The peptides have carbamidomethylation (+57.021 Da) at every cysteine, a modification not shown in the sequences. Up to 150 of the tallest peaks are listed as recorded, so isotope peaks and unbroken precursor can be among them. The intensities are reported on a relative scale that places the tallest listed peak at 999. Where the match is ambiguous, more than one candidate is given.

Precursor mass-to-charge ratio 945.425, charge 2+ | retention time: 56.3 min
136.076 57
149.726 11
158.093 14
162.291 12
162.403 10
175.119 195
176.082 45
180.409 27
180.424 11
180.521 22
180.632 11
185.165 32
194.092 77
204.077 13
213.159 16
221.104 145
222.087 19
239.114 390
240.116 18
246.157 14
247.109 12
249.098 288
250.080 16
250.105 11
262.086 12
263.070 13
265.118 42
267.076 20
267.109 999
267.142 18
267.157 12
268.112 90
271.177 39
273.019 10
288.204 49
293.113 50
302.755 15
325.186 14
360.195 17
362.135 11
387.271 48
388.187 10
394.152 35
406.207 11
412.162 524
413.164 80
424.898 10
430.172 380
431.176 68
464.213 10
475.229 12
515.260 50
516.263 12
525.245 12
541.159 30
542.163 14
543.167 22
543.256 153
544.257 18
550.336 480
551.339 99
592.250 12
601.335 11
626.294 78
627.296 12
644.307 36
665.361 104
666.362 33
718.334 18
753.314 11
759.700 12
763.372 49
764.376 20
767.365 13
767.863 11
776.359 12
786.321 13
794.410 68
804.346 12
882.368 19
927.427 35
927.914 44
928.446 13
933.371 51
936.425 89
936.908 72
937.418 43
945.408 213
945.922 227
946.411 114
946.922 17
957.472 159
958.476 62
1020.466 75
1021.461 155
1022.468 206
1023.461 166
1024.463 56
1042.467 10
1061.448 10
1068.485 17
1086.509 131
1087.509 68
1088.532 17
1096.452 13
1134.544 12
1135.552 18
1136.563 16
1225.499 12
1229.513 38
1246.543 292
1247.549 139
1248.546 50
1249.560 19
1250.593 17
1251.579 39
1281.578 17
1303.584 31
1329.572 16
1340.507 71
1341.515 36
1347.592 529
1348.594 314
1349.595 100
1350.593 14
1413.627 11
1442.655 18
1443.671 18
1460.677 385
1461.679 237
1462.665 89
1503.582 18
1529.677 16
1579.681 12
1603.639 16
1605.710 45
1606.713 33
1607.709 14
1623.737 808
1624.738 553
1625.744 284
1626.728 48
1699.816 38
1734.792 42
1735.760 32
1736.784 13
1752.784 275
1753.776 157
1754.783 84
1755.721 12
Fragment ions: Imm-Y (136.076), y1-NH3 (158.093), y1 (175.119), internal VL-CO (185.165), internal VL (213.159), a2 (239.114), a2 13C (240.116), b2-H2O (249.098), internal TC (262.086), internal EY-CO (265.118), b2 (267.109), b2 13C (268.112), y2-NH3 (271.177), y2 (288.204), internal EY (293.113), y3 (387.271), b3-H2O (412.162), b3-H2O 13C (413.164), b3 (430.172), b3 13C (431.176), a4 (515.260), a4 13C (516.263), b4-H2O (525.245), b4 (543.256), b4 13C (544.257), y4 (550.336), y4 13C (551.339), b5-H2O (626.294), b5-H2O 13C (627.296), b5 (644.307), y5 (665.361), y5 13C (666.362), b6-H2O (786.321), y6 (794.410), b6 (804.346), b7 (933.371), precursor-H2O^2 (936.425), precursor-NH3^2 (936.908), y7 (957.472), y7 13C (958.476), y8-H2O (1068.485), y8 (1086.509), y8 13C (1087.509), b8 (1096.452), b9 (1225.499), y9-NH3 (1229.513), y9 (1246.543), y9 13C (1247.549), y9 13C2 (1248.546), y9 13C3 (1249.560), y10-H2O (1329.572), b10 (1340.507), b10 13C (1341.515), y10 (1347.592), y10 13C (1348.594), y10 13C2 (1349.595), y10 13C3 (1350.593), y11-H2O (1442.655), y11 (1460.677), y11 13C (1461.679), b11 (1503.582), y12-H2O (1605.710), y12-H2O 13C (1606.713), y12-H2O 13C2 (1607.709), y12 (1623.737), y12 13C (1624.738), y12 13C2 (1625.744), y13-H2O (1734.792), y13-NH3 (1735.760), y13 (1752.784), y13 13C (1753.776), y13 13C2 (1754.783)
Best hit: HEYLTCEYEDYVLR
Certainty: 99%
Molecular formula: C84H120N20O28S; Calculated monoisotopic mass: 1888.8302 Da; Intensity explained: 78%; From protein: NADH dehydrogenase [ubiquinone] 1 beta subcomplex subunit 7 (ND-B18, Q9VXZ0); Taxon: Drosophila melanogaster; Residues whose order the peaks leave open: none

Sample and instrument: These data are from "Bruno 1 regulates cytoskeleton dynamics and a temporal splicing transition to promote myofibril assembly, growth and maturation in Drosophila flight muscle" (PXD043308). The sample analysed here came from Drosophila melanogaster. Conditions of this sample: material: flight muscle. The protein sample was treated with trypsin for digestion. Instrument: Q Exactive HF, HCD.